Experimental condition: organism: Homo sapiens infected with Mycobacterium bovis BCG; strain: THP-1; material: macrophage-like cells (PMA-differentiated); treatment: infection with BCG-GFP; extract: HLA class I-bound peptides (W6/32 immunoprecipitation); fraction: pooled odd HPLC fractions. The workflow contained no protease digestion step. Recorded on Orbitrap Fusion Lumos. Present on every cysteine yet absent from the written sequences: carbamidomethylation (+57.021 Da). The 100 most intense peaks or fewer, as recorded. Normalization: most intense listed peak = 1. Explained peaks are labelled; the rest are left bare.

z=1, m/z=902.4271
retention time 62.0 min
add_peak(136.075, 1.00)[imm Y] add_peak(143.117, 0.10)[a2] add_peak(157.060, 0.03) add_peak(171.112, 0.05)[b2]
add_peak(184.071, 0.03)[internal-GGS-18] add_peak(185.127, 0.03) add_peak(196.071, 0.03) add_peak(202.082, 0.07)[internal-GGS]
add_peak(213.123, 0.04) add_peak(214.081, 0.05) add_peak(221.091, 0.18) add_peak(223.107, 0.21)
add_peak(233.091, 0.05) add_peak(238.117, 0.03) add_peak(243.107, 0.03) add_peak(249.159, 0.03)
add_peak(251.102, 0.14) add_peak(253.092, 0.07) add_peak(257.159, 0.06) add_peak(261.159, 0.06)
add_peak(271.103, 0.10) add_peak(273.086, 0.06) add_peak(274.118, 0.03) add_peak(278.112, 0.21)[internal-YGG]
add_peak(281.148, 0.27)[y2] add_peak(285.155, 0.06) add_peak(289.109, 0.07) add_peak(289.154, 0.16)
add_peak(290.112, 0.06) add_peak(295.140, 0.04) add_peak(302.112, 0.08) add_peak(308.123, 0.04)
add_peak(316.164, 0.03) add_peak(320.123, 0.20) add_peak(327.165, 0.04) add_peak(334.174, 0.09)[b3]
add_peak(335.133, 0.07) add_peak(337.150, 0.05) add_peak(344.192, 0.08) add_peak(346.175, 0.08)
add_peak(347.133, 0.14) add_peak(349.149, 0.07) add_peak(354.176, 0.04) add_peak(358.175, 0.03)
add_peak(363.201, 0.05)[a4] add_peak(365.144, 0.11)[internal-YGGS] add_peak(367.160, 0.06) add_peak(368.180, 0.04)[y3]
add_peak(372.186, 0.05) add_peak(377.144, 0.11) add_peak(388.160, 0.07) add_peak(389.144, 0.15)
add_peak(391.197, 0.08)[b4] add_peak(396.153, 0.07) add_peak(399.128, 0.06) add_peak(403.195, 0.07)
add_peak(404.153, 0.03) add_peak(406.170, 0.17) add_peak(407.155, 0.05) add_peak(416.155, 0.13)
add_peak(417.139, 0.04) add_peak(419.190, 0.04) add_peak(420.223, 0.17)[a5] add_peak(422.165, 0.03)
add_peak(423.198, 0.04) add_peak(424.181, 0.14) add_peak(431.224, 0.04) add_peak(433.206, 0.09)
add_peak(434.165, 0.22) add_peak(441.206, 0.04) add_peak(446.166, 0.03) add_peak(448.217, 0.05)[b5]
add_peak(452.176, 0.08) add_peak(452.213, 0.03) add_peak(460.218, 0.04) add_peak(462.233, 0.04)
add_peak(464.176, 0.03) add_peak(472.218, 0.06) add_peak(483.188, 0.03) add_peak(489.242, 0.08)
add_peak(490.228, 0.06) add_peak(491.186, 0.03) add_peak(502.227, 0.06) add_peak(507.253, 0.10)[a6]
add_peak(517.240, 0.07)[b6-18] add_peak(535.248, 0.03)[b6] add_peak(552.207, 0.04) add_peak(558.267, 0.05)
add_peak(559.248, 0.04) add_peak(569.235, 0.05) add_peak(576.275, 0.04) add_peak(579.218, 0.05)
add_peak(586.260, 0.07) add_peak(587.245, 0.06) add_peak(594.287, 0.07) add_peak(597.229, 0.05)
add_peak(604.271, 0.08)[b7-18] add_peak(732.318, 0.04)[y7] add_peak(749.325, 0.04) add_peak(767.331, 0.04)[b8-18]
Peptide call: GLYGGSSYV
Confidence in the match: near certain
Runners-up: none close
Intensity explained: 33%
Cleavages seen: 6 of 8
Protein: Protein transport protein Sec24D (SEC24D, O94855)
Location: 1009-1017